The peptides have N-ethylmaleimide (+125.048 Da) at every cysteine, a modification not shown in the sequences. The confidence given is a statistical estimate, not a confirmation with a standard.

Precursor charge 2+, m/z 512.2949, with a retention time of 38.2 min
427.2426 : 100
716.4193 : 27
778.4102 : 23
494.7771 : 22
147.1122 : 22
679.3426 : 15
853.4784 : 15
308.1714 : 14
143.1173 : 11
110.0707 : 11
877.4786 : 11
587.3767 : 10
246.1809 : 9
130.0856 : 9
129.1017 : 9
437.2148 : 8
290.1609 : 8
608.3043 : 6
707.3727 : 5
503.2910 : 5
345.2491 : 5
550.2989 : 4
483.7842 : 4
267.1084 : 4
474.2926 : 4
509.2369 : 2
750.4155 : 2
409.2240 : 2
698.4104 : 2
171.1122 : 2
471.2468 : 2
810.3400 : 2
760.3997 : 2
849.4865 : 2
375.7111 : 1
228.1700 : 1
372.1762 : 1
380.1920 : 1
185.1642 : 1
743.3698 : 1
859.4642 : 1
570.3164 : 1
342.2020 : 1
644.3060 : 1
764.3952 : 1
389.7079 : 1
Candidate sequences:
* GLHELEVVK (0.99)
Chemical formula: C46H78N12O14
Monoisotopic mass: 1022.5760 Da
Mass error: -0.8 ppm
Matched intensity: 89%
Backbone bonds with an ion: 8 of 8
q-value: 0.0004
Protein: HotDog domain-containing protein (FGENESH: predicted gene_10.288, A0A0K3CM91)
Protein positions: 110-118
Observed mass: 1022.575 Da
Ion assignments: [(427.2426, "y7(2+)"), (716.4193, "y6"), (778.4102, "b7"), (147.1122, "y1"), (679.3426, "b6"), (853.4784, "y7"), (308.1714, "b3"), (143.1173, "a2"), (110.0707, "Imm-H"), (877.4786, "b8"), (587.3767, "y5"), (246.1809, "y2"), (130.0856, "y1-NH3"), (129.1017, "y1-H2O"), (437.2148, "b4"), (290.1609, "b3-H2O"), (503.2910, "precursor-H2O(2+)"), (345.2491, "y3"), (550.2989, "b5"), (483.7842, "y8(2+)"), (267.1084, "HE internal"), (474.2926, "y4"), (509.2369, "HELE internal"), (750.4155, "a7"), (698.4104, "y6-H2O"), (171.1122, "b2"), (471.2468, "ELEV internal"), (760.3997, "b7-H2O"), (849.4865, "a8"), (228.1700, "y2-H2O"), (372.1762, "ELE internal"), (380.1920, "LHE internal"), (859.4642, "b8-H2O"), (342.2020, "LEV internal"), (389.7079, "b7(2+)")]

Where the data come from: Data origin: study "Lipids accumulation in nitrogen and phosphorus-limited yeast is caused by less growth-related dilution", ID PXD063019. Species in the dataset: Yarrowia lipolytica and Rhodotorula toruloides. Sample details: strain: IFO0880; material: cells; method: label-free data-dependent acquisition, Orbitrap Fusion Lumos. Digestion protease: trypsin. The data were collected using HCD fragmentation.